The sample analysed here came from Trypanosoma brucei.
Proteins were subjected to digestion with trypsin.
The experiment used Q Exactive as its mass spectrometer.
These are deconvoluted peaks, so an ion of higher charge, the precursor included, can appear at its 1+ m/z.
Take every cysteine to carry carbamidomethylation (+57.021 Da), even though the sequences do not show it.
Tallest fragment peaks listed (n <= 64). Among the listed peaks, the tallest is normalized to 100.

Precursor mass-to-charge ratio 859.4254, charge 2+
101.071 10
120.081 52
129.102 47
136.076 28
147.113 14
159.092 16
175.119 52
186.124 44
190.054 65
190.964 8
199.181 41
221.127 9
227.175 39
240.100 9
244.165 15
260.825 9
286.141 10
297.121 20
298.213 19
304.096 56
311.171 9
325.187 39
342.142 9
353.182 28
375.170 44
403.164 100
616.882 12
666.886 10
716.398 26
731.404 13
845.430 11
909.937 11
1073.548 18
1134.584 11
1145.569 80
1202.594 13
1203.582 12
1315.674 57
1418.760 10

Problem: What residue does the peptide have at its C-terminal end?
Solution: Arginine, symbol R.

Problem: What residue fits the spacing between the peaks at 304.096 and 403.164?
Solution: The separation is 99.068, consistent with valine (V) at residue mass 99.068.

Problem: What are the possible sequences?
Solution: (ac)-M(ox)NVLEDLEAQVATAR [0.99]

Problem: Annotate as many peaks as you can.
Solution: 175.119 y1 | 716.398 y7 | 1073.548 y10 | 1202.594 y11 | 1315.674 y12 | 190.054 b1 | 304.096 b2 | 403.164 b3 | 375.170 a3 | 101.071 immonium Q

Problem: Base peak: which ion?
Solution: The ion b3 accounts for m/z 403.164: the first 3 residues (MNV), charge 1+.